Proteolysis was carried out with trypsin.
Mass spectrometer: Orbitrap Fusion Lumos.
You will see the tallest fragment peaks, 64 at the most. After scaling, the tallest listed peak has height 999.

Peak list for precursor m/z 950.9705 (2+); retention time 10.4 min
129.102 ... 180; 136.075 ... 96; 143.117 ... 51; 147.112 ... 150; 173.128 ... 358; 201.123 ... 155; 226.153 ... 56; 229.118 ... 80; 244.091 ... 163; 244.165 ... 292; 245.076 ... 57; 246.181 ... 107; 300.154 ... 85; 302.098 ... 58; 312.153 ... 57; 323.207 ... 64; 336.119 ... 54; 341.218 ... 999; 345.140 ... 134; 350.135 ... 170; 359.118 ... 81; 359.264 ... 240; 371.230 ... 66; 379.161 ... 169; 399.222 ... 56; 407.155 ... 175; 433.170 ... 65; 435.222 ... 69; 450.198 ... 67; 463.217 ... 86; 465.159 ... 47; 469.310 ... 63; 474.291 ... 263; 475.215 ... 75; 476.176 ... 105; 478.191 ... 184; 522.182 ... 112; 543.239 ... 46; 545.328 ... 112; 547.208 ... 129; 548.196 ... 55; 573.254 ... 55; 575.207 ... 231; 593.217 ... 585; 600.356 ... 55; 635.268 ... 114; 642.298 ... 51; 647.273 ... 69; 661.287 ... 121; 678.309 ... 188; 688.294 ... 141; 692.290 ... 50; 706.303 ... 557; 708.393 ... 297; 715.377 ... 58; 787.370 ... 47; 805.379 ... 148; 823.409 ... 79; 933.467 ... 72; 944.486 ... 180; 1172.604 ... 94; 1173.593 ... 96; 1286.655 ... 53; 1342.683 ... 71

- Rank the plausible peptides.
  SLGGDEGLDITQDMKPPK
Match probability: 99%

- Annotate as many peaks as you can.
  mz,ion
147.112,y1
244.165,y2
341.218,y3
469.310,y4
600.356,y5
715.377,y6
944.486,y8
1172.604,y10
1342.683,y12
201.123,b2
129.102,y1-H2O
226.153,y2-H2O
323.207,y3-H2O
173.128,a2
300.154,internal EGL
302.098,internal GDE
345.140,internal TQD
359.118,internal GGDE
399.222,internal GLDI